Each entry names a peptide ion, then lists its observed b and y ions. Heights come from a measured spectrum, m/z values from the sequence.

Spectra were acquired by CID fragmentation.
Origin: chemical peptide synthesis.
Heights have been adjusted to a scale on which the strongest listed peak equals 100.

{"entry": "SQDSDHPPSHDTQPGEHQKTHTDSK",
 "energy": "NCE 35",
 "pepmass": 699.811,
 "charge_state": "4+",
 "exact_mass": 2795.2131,
 "mz": [216.098, 225.613, 230.114, 234.145, 315.498, 331.125, 344.667, 349.172, 418.157, 423.206, 432.678, 450.219, 455.557, 472.743, 476.194, 498.243, 510.547, 533.184, 544.723, 572.568, 587.278, 602.237, 615.954, 618.254, 634.305, 644.965, 660.940, 670.243, 682.831, 688.326, 716.790, 737.321, 746.861, 765.316, 767.295, 797.384, 816.690, 858.348, 864.348, 884.043, 903.734, 923.427, 944.480, 951.380, 1081.538, 1088.439, 1105.478, 1132.526, 1174.008, 1203.466, 1210.581, 1224.532, 1304.514, 1364.655, 1432.572, 1593.762],
 "abundance": [21, 1, 1, 33, 1, 11, 1, 1, 2, 1, 1, 4, 13, 3, 1, 2, 1, 14, 13, 1, 8, 13, 16, 9, 10, 2, 25, 43, 100, 30, 29, 3, 6, 4, 4, 51, 27, 8, 2, 12, 1, 11, 9, 6, 3, 2, 1, 5, 1, 3, 1, 1, 1, 3, 4, 1],
 "ann": ["b2", "y4++", "y6+++", "y2", "y8+++", "b3", "y6++", "y3", "b4", "y11+++", "b8++", "y4", "y12+++", "y8++", "b9++", "y13+++", "b14+++", "b5", "b10++", "b16+++", "y5", "b11++", "y16+++", "b17+++", "y11++", "y17+++", "b18+++", "b6", "y12++", "y6", "b13++", "b20+++", "y13++", "b14++", "b7", "y14++", "b22+++", "b16++", "b8", "b24+++", "y24+++", "y16++", "y8", "b9", "y9", "b10", "b20++", "y20++", "b21++", "b11", "y10", "b22++", "b12", "y12", "b13", "y14"]}

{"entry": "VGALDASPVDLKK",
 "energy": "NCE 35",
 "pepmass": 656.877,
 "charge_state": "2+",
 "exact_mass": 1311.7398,
 "mz": [228.134, 275.208, 341.218, 350.224, 388.292, 429.258, 456.245, 486.772, 503.319, 527.282, 543.314, 578.832, 602.387, 607.343, 614.314, 699.440, 711.367, 786.472, 810.436, 857.509, 925.463, 972.536, 1038.547, 1085.620, 1156.657, 1166.642, 1213.679],
 "abundance": [20, 9, 13, 2, 21, 8, 28, 7, 16, 14, 64, 28, 5, 49, 21, 71, 3, 75, 6, 82, 23, 100, 11, 14, 1, 10, 2],
 "ann": ["b3", "y2", "b4", "y6++", "y3", "y8++", "b5", "y9++", "y4", "b6", "y10++", "y11++", "y5", "y12++", "b7", "y6", "b8", "y7", "b9", "y8", "b10", "y9", "b11", "y10", "y11", "b12", "y12"]}

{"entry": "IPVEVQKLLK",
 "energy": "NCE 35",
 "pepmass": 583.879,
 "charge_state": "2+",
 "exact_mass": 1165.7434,
 "mz": [211.144, 260.197, 310.213, 315.221, 364.755, 373.281, 397.742, 429.276, 439.255, 454.284, 478.811, 501.376, 510.826, 527.337, 538.324, 629.434, 666.382, 728.503, 794.477, 857.545, 907.561, 956.614, 1020.645, 1053.667],
 "abundance": [2, 2, 1, 1, 1, 2, 1, 1, 2, 2, 7, 2, 2, 100, 2, 4, 2, 7, 3, 14, 6, 12, 7, 3],
 "ann": ["b2", "y2", "b3", "y5++", "y6++", "y3", "b7++", "y7++", "b4", "b8++", "y8++", "y4", "b9++", "y9++", "b5", "y5", "b6", "y6", "b7", "y7", "b8", "y8", "b9", "y9"]}

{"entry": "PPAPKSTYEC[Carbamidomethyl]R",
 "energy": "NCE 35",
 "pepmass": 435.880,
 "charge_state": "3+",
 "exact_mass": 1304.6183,
 "mz": [168.078, 175.119, 195.113, 232.600, 246.152, 266.150, 289.668, 314.131, 335.150, 340.192, 363.203, 364.655, 408.171, 421.724, 464.192, 472.219, 486.245, 491.298, 520.745, 556.264, 566.261, 578.330, 604.790, 627.255, 679.377, 728.303, 815.335, 842.441, 943.430, 971.483, 1040.483, 1111.520],
 "abundance": [1, 1, 1, 1, 2, 3, 2, 3, 11, 2, 3, 2, 4, 5, 11, 3, 3, 17, 19, 12, 1, 1, 100, 12, 1, 5, 5, 1, 1, 1, 2, 1],
 "ann": ["y2++", "y1", "b2", "y3++", "b5++", "b3", "b6++", "y4++", "y2", "b7++", "b4", "y5++", "y6++", "b8++", "y3", "y7++", "b9++", "b5", "y8++", "y9++", "b10++", "b6", "y10++", "y4", "b7", "y5", "y6", "b8", "y7", "b9", "y8", "y9"]}

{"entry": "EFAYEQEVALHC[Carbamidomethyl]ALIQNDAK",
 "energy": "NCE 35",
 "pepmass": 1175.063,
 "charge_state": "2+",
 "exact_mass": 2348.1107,
 "mz": [333.177, 348.155, 447.220, 511.219, 575.278, 585.290, 640.261, 659.309, 677.351, 688.362, 726.885, 739.324, 768.320, 791.406, 801.446, 831.385, 855.436, 872.484, 897.362, 919.957, 951.956, 996.431, 1001.489, 1032.514, 1037.007, 1066.491, 1067.468, 1102.010, 1110.541, 1169.573, 1180.552, 1282.657, 1317.611, 1353.694, 1452.763, 1477.642, 1548.679, 1581.805, 1661.763, 1709.864, 1774.847, 1838.906, 1902.906],
 "abundance": [1, 1, 15, 4, 23, 3, 3, 4, 1, 43, 6, 4, 8, 4, 25, 4, 15, 32, 16, 20, 6, 19, 26, 66, 26, 16, 25, 8, 90, 3, 6, 66, 27, 100, 41, 9, 22, 19, 35, 12, 59, 8, 14],
 "ann": ["y3", "b3", "y4", "b4", "y5", "y10++", "b5", "b11++", "y12++", "y6", "y13++", "b12++", "b6", "y14++", "y7", "b14++", "y15++", "y8", "b7", "y16++", "b16++", "b8", "y17++", "y9", "y18++", "b18++", "b9", "b19++", "y19++", "y10", "b10", "y11", "b11", "y12", "y13", "b12", "b13", "y14", "b14", "y15", "b15", "y16", "b16"]}

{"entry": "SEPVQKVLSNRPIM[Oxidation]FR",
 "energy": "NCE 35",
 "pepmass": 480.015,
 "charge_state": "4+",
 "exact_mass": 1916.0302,
 "mz": [175.119, 217.082, 235.115, 314.135, 322.187, 335.182, 340.183, 346.183, 384.716, 413.567, 416.901, 418.234, 441.258, 445.917, 459.599, 469.223, 475.255, 483.612, 484.774, 502.285, 518.771, 532.624, 535.308, 541.262, 541.796, 567.659, 575.313, 582.307, 610.673, 624.848, 668.373, 669.357, 679.360, 688.895, 752.924, 768.425, 798.432, 802.459, 1149.620],
 "abundance": [1, 5, 1, 1, 1, 1, 1, 1, 1, 1, 1, 1, 1, 1, 2, 1, 1, 1, 1, 1, 3, 1, 1, 1, 1, 100, 3, 1, 1, 1, 1, 1, 1, 1, 1, 1, 1, 1, 1],
 "ann": ["y1", "b2", "y3++", "b3", "y2", "b6++", "y5++", "y8+++", "b7++", "b11+++", "y10+++", "y6++", "b8++", "b12+++", "y11+++", "y3", "y7++", "b13+++", "b9++", "y12+++", "y8++", "b14+++", "y13+++", "b5", "b10++", "y14+++", "y9++", "y4", "y15+++", "y10++", "b12++", "b6", "y5", "y11++", "y12++", "b7", "b14++", "y13++", "y9"]}

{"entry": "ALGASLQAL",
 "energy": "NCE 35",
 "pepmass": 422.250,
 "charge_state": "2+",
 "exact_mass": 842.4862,
 "mz": [132.102, 185.128, 203.139, 242.150, 313.187, 331.198, 400.219, 444.282, 513.303, 531.314, 602.351, 641.362, 659.372, 712.399, 772.456],
 "abundance": [37, 15, 67, 9, 45, 60, 73, 15, 51, 46, 4, 100, 18, 98, 2],
 "ann": ["y1", "b2", "y2", "b3", "b4", "y3", "b5", "y4", "b6", "y5", "y6", "b7", "y7", "b8", "y8"]}

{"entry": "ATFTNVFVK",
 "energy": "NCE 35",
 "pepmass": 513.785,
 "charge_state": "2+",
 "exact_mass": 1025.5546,
 "mz": [147.113, 173.092, 246.181, 320.160, 354.208, 393.250, 421.208, 427.742, 478.266, 492.318, 535.251, 606.361, 634.320, 707.409, 781.388, 854.477, 880.456, 955.525],
 "abundance": [2, 17, 6, 2, 1, 16, 12, 96, 12, 19, 2, 19, 7, 40, 6, 100, 21, 1],
 "ann": ["y1", "b2", "y2", "b3", "y6++", "y3", "b4", "y7++", "y8++", "y4", "b5", "y5", "b6", "y6", "b7", "y7", "b8", "y8"]}

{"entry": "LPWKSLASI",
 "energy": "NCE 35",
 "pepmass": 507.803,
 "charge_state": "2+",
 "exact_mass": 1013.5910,
 "mz": [211.144, 219.134, 263.163, 290.171, 306.679, 309.695, 363.221, 397.223, 402.734, 403.255, 442.255, 451.261, 490.287, 525.318, 612.350, 618.382, 725.434, 796.472, 804.461, 883.504, 901.514],
 "abundance": [5, 9, 1, 2, 1, 1, 1, 4, 7, 1, 25, 100, 13, 2, 1, 6, 3, 14, 16, 7, 6],
 "ann": ["b2", "y2", "b4++", "y3", "b5++", "y6++", "b6++", "b3", "y7++", "y4", "b8++", "y8++", "y5", "b4", "b5", "y6", "b6", "b7", "y7", "b8", "y8"]}

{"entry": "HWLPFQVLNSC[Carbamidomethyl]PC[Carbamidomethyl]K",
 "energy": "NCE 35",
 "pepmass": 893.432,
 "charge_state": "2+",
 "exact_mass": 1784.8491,
 "mz": [307.143, 324.146, 404.196, 437.230, 454.742, 511.285, 534.282, 553.260, 564.227, 568.306, 611.822, 626.794, 651.259, 675.321, 681.351, 731.863, 765.302, 809.409, 820.379, 824.902, 878.386, 908.478, 977.454, 1021.562, 1105.513, 1135.605, 1222.637, 1252.581, 1349.634, 1382.667, 1462.718, 1479.720, 1639.751, 1648.797],
 "abundance": [1, 23, 7, 11, 1, 1, 1, 1, 3, 1, 1, 1, 4, 13, 2, 8, 9, 3, 1, 8, 10, 4, 6, 6, 4, 4, 4, 3, 100, 8, 46, 1, 1, 3],
 "ann": ["y2", "b2", "y3", "b3", "b7++", "b8++", "b4", "y9++", "y4", "b9++", "b10++", "y10++", "y5", "y11++", "b5", "y12++", "y6", "b6", "b13++", "y13++", "y7", "b7", "y8", "b8", "y9", "b9", "b10", "y10", "y11", "b11", "y12", "b12", "b13", "y13"]}

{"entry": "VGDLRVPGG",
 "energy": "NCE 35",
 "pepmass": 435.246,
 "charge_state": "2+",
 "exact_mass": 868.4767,
 "mz": [243.145, 271.158, 272.124, 299.687, 329.182, 385.711, 485.283, 541.309, 598.367, 640.378, 713.394, 737.430, 770.416, 794.452],
 "abundance": [1, 1, 24, 1, 11, 11, 41, 18, 31, 100, 57, 1, 53, 1],
 "ann": ["y5++", "b5++", "b3", "y6++", "y4", "y8++", "y5", "b5", "y6", "b6", "y7", "b7", "y8", "b8"]}

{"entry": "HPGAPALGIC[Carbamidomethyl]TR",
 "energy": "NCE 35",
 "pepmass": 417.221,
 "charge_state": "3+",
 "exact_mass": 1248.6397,
 "mz": [175.119, 182.092, 218.602, 230.619, 235.119, 266.137, 275.144, 276.167, 292.140, 303.655, 322.679, 351.190, 360.197, 363.178, 395.716, 407.732, 436.197, 444.242, 460.230, 487.747, 508.271, 531.267, 538.271, 549.281, 556.798, 606.303, 644.352, 701.373, 719.387, 790.424, 814.457, 958.514],
 "abundance": [4, 1, 8, 5, 2, 4, 18, 12, 1, 63, 32, 54, 31, 6, 3, 100, 86, 1, 1, 17, 1, 63, 5, 24, 1, 67, 34, 37, 3, 1, 2, 1],
 "ann": ["y1", "b4++", "y3++", "b5++", "b2", "b6++", "y4++", "y2", "b3", "y5++", "b7++", "b8++", "y6++", "b4", "y7++", "b9++", "y3", "y8++", "b5", "b10++", "y10++", "b6", "b11++", "y4", "y11++", "y5", "b7", "b8", "y6", "y7", "b9", "y9"]}